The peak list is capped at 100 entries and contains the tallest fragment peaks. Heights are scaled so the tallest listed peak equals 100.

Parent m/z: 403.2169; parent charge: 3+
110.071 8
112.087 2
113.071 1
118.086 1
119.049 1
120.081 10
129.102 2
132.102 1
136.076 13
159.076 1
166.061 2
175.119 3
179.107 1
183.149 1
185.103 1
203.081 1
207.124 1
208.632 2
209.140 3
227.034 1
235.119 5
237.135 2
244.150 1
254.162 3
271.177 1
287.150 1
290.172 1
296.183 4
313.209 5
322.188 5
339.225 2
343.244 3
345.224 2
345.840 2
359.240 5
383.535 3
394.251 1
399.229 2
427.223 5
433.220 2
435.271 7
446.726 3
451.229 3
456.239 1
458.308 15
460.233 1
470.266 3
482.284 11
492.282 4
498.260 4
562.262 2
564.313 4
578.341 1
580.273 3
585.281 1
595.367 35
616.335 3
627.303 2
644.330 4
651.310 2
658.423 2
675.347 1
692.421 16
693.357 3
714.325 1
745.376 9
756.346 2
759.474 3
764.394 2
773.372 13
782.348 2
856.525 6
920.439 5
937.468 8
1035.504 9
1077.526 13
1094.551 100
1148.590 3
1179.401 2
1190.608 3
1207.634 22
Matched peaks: 132.102 y1 +L | 435.271 y3 +FR | 564.313 y4 +E | 693.357 y5 +E | 764.394 y6 +A | 313.209 b2 +RR | 644.330 b5 +MAE | 773.372 b6 +E | 920.439 b7 +F | 271.177 y2-NH3 | 675.347 y5-H2O | 296.183 b2-NH3 | 427.223 b3-NH3 | 498.260 b4-NH3 | 627.303 b5-NH3 | 756.346 b6-NH3 | 616.335 a5 | 745.376 a6 | 1207.634 prec | 112.087 immonium R-NH3 | 120.081 immonium F
What it could be:
1. RRMAEEFRL (99%)
Modifications: none; Mass error: -0.2 ppm; Cleavages seen: 7 of 8; Organism: Homo sapiens; Neutral mass: 1206.629 Da

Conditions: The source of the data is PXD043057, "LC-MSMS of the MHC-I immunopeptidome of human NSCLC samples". The sample derives from Homo sapiens. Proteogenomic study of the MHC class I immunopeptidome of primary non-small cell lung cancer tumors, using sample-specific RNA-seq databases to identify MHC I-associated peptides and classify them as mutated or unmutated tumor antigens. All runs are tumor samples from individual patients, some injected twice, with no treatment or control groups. Recorded for this sample: material: lung tumor tissue; clinical group: non-small cell lung carcinoma; extract: MHC class I immunoprecipitation (W6/32), eluted peptides. These are peptides measured without any protease digest. Spectra from orbitrap.